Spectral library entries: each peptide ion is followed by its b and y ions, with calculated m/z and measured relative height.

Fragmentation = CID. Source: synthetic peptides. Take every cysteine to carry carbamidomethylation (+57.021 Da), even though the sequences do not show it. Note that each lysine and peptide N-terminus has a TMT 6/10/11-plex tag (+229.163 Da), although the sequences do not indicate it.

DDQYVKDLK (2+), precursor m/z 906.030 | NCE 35
peak 345.197 / 90 b1
peak 376.276 / 120 y1
peak 460.224 / 330 b2
peak 481.326 / 20 y4(2+)
peak 489.360 / 860 y2
peak 530.860 / 20 y5(2+)
peak 588.283 / 70 b3
peak 604.387 / 130 y3
peak 612.392 / 60 y6(2+)
peak 661.853 / 400 b7(2+)
peak 676.421 / 610 y7(2+)
peak 718.395 / 70 b8(2+)
peak 733.935 / 570 y8(2+)
peak 751.346 / 120 b4
peak 850.414 / 110 b5
peak 961.645 / 170 y4
peak 1060.713 / 100 y5
peak 1207.672 / 100 b6
peak 1223.776 / 80 y6
peak 1322.699 / 1000 b7
peak 1351.835 / 240 y7
peak 1435.783 / 110 b8
peak 1466.862 / 110 y8

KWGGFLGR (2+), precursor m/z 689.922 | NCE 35
peak 232.140 / 50 y2
peak 345.224 / 70 y3
peak 444.279 / 280 b4(2+)
peak 492.293 / 70 y4
peak 517.813 / 700 b5(2+)
peak 549.314 / 140 y5
peak 574.355 / 1000 b6(2+)
peak 587.428 / 820 b1
peak 602.866 / 770 b7(2+)
peak 606.336 / 370 y6
peak 773.507 / 180 b2
peak 792.415 / 990 y7
peak 830.529 / 160 b3
peak 887.550 / 140 b4
peak 1034.619 / 240 b5
peak 1147.703 / 190 b6
peak 1204.724 / 680 b7

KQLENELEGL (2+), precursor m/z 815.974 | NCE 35
peak 536.332 / 40 b5(2+)
peak 587.428 / 130 b1
peak 600.853 / 540 b6(2+)
peak 657.395 / 480 b7(2+)
peak 715.487 / 30 b2
peak 721.916 / 1000 b8(2+)
peak 750.427 / 340 b9(2+)
peak 828.571 / 20 b3
peak 957.613 / 40 b4
peak 1071.656 / 20 b5
peak 1200.699 / 40 b6
peak 1313.783 / 20 b7